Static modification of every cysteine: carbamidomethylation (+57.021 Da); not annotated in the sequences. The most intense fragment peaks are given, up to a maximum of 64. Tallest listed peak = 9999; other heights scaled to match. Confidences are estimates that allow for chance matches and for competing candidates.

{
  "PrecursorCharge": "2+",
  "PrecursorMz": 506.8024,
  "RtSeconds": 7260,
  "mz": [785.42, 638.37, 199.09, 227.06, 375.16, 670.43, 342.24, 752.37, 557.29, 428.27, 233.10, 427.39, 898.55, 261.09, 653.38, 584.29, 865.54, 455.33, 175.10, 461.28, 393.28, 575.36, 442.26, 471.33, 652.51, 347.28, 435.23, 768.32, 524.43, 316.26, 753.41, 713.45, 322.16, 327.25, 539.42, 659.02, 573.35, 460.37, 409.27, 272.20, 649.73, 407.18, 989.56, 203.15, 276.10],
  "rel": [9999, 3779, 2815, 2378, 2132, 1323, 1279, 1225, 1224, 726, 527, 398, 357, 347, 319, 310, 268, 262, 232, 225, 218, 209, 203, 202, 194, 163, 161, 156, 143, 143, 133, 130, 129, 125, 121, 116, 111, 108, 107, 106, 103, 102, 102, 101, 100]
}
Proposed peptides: {"NLFPVVAPR": 0.99}
Calculated mass: 1011.5866 Da
Measured neutral mass: 1011.590 Da
Order not fixed by the main ion series: P4-V5
Explained peaks:
y1 175.10
y2 272.20
y4 442.26
y6 638.37
y7 785.42
y7^2+ 393.28
y8 898.55
b3 375.16
b6 670.43
b4-17 455.33
b6-17 653.38

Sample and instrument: The sample was obtained from Leishmania donovani. Deep proteome profiling of Leishmania donovani HU3 promastigotes used for proteogenomic re-annotation of the genome, including new protein-coding genes, N-terminal extensions and post-translational modifications. A single cultured sample was digested by different procedures (S-Trap or in-gel, trypsin or chymotrypsin) and analysed by LC-MS/MS; there are no experimental groups. Sample conditions: strain: HU3; material: promastigote cells; time: mid-logarithmic growth phase; medium: RPMI with 10% fetal bovine serum and hemin. Protease: trypsin. Note that the instrument was LTQ Orbitrap Velos. Fragment m/z values are accurate only to about 0.5.